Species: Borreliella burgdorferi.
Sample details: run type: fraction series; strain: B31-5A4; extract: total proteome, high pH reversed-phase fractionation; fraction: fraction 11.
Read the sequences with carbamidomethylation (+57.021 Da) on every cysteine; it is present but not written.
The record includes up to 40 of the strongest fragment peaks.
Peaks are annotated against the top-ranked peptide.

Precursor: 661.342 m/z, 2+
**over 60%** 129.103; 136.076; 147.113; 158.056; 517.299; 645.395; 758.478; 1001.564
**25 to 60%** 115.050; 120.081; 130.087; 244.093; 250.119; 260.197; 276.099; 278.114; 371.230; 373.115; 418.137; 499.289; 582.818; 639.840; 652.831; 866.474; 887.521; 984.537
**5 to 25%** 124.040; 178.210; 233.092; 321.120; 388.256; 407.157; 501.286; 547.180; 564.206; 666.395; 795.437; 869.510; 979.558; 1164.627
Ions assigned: y1-H2O 129.103, y1-NH3 130.087, Imm-Y 136.076, y1 147.113, int(NE) 244.093, int(YN-CO) 250.119, y2 260.197, int(YN) 278.114, y3-NH3 371.230, y3 388.256, a3 407.157, y4-H2O 499.289, y8^2 501.286, y4 517.299, y9^2 582.818, y5 645.395, y6 758.478, y7-H2O 869.510, y7 887.521, y8-NH3 984.537, y8 1001.564, y9 1164.627
Sequences that fit:
  [Acetyl]-N[Deamidated]YNELKEQLK (prob. 0.60)
  [Acetyl]-NYNELKEQLK at M+1 (prob. 0.30)
Precursor neutral mass: 1320.669 Da